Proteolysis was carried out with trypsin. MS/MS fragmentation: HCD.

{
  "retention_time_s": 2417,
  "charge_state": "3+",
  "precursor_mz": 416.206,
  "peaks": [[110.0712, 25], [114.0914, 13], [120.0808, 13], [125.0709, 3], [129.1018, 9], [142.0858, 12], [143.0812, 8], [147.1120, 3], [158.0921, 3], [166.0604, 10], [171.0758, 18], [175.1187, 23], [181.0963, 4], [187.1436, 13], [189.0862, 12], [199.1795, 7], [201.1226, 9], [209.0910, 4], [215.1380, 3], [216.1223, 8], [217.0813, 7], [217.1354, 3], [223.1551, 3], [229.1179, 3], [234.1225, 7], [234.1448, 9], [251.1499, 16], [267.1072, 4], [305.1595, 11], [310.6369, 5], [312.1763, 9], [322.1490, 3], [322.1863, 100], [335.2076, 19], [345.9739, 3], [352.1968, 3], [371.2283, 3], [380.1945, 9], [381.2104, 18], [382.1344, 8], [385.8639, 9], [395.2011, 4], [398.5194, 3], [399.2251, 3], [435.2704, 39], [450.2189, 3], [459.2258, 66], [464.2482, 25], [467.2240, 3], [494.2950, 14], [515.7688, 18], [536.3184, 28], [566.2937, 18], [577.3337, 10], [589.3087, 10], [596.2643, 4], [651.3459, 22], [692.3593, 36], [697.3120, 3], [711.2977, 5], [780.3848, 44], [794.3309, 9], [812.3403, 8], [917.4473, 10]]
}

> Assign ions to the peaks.
175.12  y1
322.19  y2
435.27  y3
536.32  y4
651.35  y5
780.38  y6
917.45  y7
459.23  y7^2
515.77  y8^2
566.29  y9^2
217.08  b2
467.22  b4
596.26  b5
711.30  b6
812.34  b7
158.09  y1-NH3
305.16  y2-NH3
450.22  y7-H2O^2
794.33  b7-H2O
189.09  a2
187.14  internal TI-CO
215.14  internal TI
223.16  internal IH-CO
251.15  internal IH
267.11  internal HE
352.20  internal TIH
380.19  internal IHE
382.13  internal HED
110.07  Imm-H
120.08  Imm-F

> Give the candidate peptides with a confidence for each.
N[Deamidated]TIHEDTIFR - 0.99